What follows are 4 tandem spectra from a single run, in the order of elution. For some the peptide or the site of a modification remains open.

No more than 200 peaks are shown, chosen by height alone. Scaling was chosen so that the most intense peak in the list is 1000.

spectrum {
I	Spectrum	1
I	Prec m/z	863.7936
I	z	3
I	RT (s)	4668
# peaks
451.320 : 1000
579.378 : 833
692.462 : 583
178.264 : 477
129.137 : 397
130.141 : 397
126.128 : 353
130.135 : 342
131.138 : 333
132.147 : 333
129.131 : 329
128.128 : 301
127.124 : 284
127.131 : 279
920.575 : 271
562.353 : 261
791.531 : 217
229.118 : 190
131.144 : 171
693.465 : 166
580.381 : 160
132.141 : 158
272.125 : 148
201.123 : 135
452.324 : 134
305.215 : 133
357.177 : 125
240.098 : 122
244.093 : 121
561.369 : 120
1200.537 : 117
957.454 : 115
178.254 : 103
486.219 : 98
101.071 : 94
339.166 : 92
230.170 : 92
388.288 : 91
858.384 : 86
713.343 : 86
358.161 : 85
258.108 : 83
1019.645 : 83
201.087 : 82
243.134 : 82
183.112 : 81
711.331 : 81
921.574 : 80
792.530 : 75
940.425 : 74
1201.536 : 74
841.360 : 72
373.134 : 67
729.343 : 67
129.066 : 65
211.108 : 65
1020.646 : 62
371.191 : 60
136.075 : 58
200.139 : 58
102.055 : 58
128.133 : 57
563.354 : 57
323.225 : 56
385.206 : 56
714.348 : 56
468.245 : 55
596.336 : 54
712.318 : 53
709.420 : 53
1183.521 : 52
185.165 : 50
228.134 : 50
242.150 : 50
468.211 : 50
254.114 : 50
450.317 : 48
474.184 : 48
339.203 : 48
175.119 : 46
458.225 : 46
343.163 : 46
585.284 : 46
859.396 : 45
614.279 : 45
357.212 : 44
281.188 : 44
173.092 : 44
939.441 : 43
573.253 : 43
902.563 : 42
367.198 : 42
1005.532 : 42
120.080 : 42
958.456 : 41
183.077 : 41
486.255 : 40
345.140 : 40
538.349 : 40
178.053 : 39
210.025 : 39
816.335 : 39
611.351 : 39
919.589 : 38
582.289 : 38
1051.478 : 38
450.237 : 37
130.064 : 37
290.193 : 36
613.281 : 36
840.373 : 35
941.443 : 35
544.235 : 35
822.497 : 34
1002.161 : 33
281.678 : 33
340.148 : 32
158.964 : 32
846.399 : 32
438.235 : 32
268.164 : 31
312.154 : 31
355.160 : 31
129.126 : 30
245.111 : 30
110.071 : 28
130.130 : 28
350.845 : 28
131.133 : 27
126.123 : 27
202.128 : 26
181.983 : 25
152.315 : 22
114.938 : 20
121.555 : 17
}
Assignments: [(451.320, "y1 +K[+304.2071]"), (579.378, "y2 +Q"), (290.193, "y2^2"), (692.462, "y3 +L"), (791.531, "y4 +V"), (920.575, "y5 +E"), (1019.645, "y6 +V"), (201.087, "b2 +EA"), (272.125, "b3 +A"), (385.206, "b4 +L"), (486.255, "b5 +T"), (729.343, "b7 +NE"), (858.384, "b8 +E"), (957.454, "b9 +V"), (1200.537, "b12 +GAD"), (561.369, "y2-18"), (562.353, "y2-17"), (281.678, "y2-17^2"), (902.563, "y5-18"), (183.077, "b2-18"), (254.114, "b3-18"), (367.198, "b4-18"), (468.245, "b5-18"), (582.289, "b6-18"), (711.331, "b7-18"), (712.318, "b7-17"), (840.373, "b8-18"), (841.360, "b8-17"), (939.441, "b9-18"), (940.425, "b9-17"), (1183.521, "b12-17"), (102.055, "a1"), (173.092, "a2"), (357.212, "a4"), (129.066, "int(GA)"), (200.139, "int(QV-28)"), (201.123, "int(EV-28)"), (211.108, "int(EV-18)"), (228.134, "int(QV)"), (229.118, "int(EV)"), (240.098, "int(EQ-18)"), (242.150, "int(LQ)"), (243.134, "int(LE)"), (244.093, "int(NE)"), (258.108, "int(EQ)"), (339.166, "int(EQV-18)"), (340.148, "int(EEV-18)"), (343.163, "int(VGAD)"), (345.140, "int(TNE)"), (357.177, "int(EQV)"), (358.161, "int(EEV)"), (371.191, "int(LEQ)"), (373.134, "int(NEE)"), (458.225, "int(LTNE)"), (474.184, "int(TNEE)"), (486.219, "int(DLEQ)"), (101.071, "immonium Q"), (305.215, "cleaved tag"), (126.123, "reporter"), (126.128, "reporter"), (127.124, "reporter"), (127.131, "reporter"), (128.128, "reporter"), (128.133, "reporter"), (129.126, "reporter"), (129.131, "reporter"), (129.137, "reporter"), (130.130, "reporter"), (130.135, "reporter"), (130.141, "reporter"), (131.133, "reporter"), (131.138, "reporter"), (131.144, "reporter"), (132.141, "reporter"), (132.147, "reporter"), (202.128, "int(EV-28) iso1"), (452.324, "y1 iso1"), (563.354, "y2-17 iso1"), (580.381, "y2 iso1"), (693.465, "y3 iso1"), (792.530, "y4 iso1"), (921.574, "y5 iso1"), (958.456, "b9 iso1"), (1020.646, "y6 iso1"), (1201.536, "b12 iso1")]
Top hit: EAALTNEEVGADLEQVEVLQK[+304.2071], near certain, 99%
Intensity explained: 82%
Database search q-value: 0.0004
Precursor neutral mass: 2588.359 Da

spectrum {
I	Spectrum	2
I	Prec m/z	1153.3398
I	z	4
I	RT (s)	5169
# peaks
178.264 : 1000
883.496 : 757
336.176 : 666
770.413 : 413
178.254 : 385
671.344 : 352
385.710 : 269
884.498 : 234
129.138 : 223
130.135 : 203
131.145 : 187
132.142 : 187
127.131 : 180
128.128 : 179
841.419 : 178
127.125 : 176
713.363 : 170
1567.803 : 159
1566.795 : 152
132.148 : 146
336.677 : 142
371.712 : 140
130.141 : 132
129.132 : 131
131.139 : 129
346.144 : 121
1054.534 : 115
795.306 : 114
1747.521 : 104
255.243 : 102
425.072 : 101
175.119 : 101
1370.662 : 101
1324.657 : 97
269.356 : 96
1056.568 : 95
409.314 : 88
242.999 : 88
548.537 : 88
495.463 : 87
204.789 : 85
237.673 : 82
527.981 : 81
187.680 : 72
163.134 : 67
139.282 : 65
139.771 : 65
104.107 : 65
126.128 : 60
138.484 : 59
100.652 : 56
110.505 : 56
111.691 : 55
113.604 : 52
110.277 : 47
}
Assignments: [(175.119, "y1 +R"), (713.363, "y5"), (841.419, "y6 +Q"), (1054.534, "y8 +NV"), (1370.662, "y11 +TSQ"), (1566.795, "y13 +PV"), (671.344, "b3 +[+304.2071]-HND"), (336.176, "b3^2"), (770.413, "b4 +V"), (385.710, "b4^2"), (883.496, "b5 +I"), (346.144, "int(PTM[+15.9949])"), (126.128, "reporter"), (127.125, "reporter"), (127.131, "reporter"), (128.128, "reporter"), (129.132, "reporter"), (129.138, "reporter"), (130.135, "reporter"), (130.141, "reporter"), (131.139, "reporter"), (131.145, "reporter"), (132.142, "reporter"), (132.148, "reporter"), (336.677, "b3^2 iso1"), (884.498, "b5 iso1"), (1567.803, "y13 iso1")]
Top hit: [+304.2071]-HNDVIPTM[+15.9949]AQGVTEYK[+304.2071]ESFGVDPVTSQNVQYFLDR picked at isotope +1, likely, 80%; else [+304.2071]-HNDVIP[+15.9949]TMAQGVTEYK[+304.2071]ESFGVDPVTSQNVQYFLDR picked at isotope +1, long shot, 5%
Positional isomers that this scan does not fully resolve.
Precursor neutral mass: 4609.330 Da (M+1 peak)

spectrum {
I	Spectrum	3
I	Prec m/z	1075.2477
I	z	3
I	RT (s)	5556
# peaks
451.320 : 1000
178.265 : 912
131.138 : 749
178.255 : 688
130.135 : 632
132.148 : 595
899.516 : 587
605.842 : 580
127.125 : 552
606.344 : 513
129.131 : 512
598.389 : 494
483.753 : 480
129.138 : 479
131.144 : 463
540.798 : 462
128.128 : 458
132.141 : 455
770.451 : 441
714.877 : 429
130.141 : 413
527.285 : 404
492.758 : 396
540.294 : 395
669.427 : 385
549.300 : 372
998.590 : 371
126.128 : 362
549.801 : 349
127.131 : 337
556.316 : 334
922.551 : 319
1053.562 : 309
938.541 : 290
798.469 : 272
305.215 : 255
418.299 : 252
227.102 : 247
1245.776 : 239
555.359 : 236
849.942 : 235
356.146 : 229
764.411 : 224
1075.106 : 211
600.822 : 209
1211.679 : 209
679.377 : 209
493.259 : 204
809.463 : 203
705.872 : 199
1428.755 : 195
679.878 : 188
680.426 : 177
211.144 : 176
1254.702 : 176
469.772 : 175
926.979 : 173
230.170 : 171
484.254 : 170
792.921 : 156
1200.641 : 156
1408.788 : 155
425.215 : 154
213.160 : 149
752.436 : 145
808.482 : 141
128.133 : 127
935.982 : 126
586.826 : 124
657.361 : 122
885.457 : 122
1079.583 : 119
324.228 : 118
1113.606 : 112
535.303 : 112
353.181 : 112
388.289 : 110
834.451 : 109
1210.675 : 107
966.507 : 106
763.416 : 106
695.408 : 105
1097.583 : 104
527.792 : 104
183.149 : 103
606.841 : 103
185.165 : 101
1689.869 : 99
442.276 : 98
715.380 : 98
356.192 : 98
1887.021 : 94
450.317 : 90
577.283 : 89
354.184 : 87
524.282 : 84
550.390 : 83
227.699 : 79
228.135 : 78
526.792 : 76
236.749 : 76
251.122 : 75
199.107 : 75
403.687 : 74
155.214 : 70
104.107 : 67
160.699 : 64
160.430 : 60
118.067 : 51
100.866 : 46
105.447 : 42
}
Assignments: [(451.320, "y1 +K[+304.2071]"), (598.389, "y2 +F"), (669.427, "y3 +A"), (798.469, "y4 +E"), (899.516, "y5 +T"), (998.590, "y6 +V"), (1254.702, "y8 +QQ"), (418.299, "b1 +[+304.2071]-L"), (555.359, "b2 +H"), (770.451, "b5 +GGT"), (938.541, "b7 +PA"), (469.772, "b7^2"), (1053.562, "b8 +N[+0.9840]"), (527.285, "b8^2"), (1200.641, "b9 +F"), (600.822, "b9^2"), (657.361, "b10^2 +L"), (1428.755, "b11 +D"), (714.877, "b11^2"), (764.411, "b12^2 +V"), (792.921, "b13^2 +G"), (849.942, "b15^2 +GG"), (885.457, "b16^2 +A"), (935.982, "b17^2 +T"), (752.436, "b5-18"), (705.872, "b11-18^2"), (926.979, "b17-18^2"), (199.107, "int(TP)"), (228.135, "int(VQ)"), (356.192, "int(VQQ)"), (305.215, "cleaved tag"), (126.128, "reporter"), (127.125, "reporter"), (127.131, "reporter"), (128.128, "reporter"), (128.133, "reporter"), (129.131, "reporter"), (129.138, "reporter"), (130.135, "reporter"), (130.141, "reporter"), (131.138, "reporter"), (131.144, "reporter"), (132.141, "reporter"), (132.148, "reporter"), (527.792, "b8^2 iso1"), (715.380, "b11^2 iso1")]
Top hit: [+304.2071]-LHGGTPAN[+0.9840]FLDVGGGATVQQVTEAFK[+304.2071], near certain, 99%
Intensity explained: 55%
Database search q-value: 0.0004
Precursor neutral mass: 3222.721 Da

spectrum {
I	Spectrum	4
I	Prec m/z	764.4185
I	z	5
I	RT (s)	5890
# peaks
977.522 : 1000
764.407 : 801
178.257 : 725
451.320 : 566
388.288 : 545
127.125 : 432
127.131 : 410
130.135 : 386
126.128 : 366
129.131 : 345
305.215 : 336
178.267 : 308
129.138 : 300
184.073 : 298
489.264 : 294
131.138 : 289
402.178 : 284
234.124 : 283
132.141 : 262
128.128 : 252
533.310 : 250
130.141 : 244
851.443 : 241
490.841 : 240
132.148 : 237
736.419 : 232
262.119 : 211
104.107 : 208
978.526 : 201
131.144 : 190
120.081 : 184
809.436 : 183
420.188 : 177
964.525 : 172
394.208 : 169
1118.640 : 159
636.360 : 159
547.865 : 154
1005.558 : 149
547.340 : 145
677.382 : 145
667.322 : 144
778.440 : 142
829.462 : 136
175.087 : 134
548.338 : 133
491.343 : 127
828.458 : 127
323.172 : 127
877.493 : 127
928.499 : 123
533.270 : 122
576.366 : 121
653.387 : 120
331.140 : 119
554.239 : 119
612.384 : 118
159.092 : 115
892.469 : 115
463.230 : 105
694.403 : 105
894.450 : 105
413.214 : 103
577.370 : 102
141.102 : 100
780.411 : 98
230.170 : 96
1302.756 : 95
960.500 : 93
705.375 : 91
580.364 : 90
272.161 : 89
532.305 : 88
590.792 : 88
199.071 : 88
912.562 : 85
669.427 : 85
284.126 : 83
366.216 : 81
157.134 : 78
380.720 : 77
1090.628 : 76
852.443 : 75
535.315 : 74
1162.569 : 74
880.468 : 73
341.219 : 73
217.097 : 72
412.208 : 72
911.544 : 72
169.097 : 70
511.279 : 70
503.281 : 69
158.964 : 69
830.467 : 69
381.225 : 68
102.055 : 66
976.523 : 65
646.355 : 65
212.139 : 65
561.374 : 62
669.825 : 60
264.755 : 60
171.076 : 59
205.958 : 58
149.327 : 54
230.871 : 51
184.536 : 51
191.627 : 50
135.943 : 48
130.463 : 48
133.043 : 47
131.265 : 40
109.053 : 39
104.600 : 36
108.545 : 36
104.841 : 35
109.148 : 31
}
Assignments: [(451.320, "y1 +K[+304.2071]"), (580.364, "y2 +E"), (694.403, "y3 +N"), (809.436, "y4 +D"), (880.468, "y5 +A"), (977.522, "y6 +P"), (489.264, "y6^2"), (262.119, "b2 +NF"), (420.188, "b4 +SA"), (533.270, "b5 +I"), (646.355, "b6 +I"), (677.382, "y3-17"), (960.500, "y6-17"), (331.140, "b3-18"), (402.178, "b4-18"), (234.124, "a2"), (272.161, "int(SAI)"), (284.126, "int(PAD)"), (323.172, "int(PPQ)"), (341.219, "int(IIN)"), (394.208, "int(PPQA)"), (554.239, "int(PPQAC[+57.0215])"), (667.322, "int(PPQAC[+57.0215]I)"), (764.407, "int(SEDK[+304.2071])"), (102.055, "immonium E"), (120.081, "immonium F"), (133.043, "immonium C(cam)"), (305.215, "cleaved tag"), (126.128, "reporter"), (127.125, "reporter"), (127.131, "reporter"), (128.128, "reporter"), (129.131, "reporter"), (129.138, "reporter"), (130.135, "reporter"), (130.141, "reporter"), (131.138, "reporter"), (131.144, "reporter"), (132.141, "reporter"), (132.148, "reporter"), (978.526, "y6 iso1")]
Top hit: NFSAIINPPQAC[+57.0215]ILAIGASEDK[+304.2071]LIPADNEK[+304.2071], very likely, 90%
Intensity explained: 52%
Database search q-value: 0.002
Precursor neutral mass: 3817.056 Da

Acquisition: Species of origin: Mus musculus. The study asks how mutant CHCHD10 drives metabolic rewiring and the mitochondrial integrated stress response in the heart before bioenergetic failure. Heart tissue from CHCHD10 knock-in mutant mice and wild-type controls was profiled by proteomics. Recorded for this sample: material: heart. Peptides were generated by digestion with trypsin. Instrument: Orbitrap Fusion Lumos (fragmentation by HCD).